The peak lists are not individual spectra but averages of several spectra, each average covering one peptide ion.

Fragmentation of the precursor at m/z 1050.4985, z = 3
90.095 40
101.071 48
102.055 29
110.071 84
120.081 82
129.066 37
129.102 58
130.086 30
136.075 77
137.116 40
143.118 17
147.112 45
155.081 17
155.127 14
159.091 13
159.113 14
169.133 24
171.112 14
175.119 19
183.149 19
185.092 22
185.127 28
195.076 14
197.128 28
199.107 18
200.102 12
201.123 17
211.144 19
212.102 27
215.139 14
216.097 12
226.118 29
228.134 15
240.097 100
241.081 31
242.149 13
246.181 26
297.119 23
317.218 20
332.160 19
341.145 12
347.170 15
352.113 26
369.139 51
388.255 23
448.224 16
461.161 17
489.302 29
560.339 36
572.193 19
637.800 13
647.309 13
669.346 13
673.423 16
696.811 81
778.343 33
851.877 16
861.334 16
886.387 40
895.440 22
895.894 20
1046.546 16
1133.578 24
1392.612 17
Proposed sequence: Q[Gln->pyro-Glu]QEEPEHFRLDYFSVQSGSNDIATAAVK
Posterior probability: 99%
Other contenders: none found
Modifications: cyclisation to pyroglutamate on Q1; Molecular formula: C138H205N37O48; Theoretical neutral mass: 3148.4738 Da; Bond coverage: 15 of 27; Protein: 2-isopropylmalate synthase (leuA, P09151); Position in protein: 384-411; Taxon: Escherichia coli; Stretches of unproven order: Q1-Q2, E4-H7, F8-D11, S14-Q16, G18-D21
Peaks accounted for: 240.10 b2; 110.07 H immonium; 120.08 F immonium; 696.81 b11++; 136.08 Y immonium; 129.10 y1-H2O; 369.14 b3; 101.07 Q immonium; 147.11 y1; 886.39 b14-H2O++; 560.34 y6; 778.34 b12++; 130.09 y1-NH3; 102.06 E immonium; 489.30 y5; 185.13 int(IA); 212.10 a2; 352.11 b3-NH3; 246.18 y2; 1133.58 y12; 388.26 y4; 317.22 y3; 143.12 int(AV-CO); 1392.61 b11; 1046.55 y11; 861.33 b7; 673.42 y7; 851.88 b13++; 228.13 int(VQ); 171.11 int(AV); 159.11 y3++; 242.15 int(AAV); 216.10 int(QS); 341.15 a3

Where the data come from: Material from Escherichia coli was analysed. Note that fragmentation was by HCD.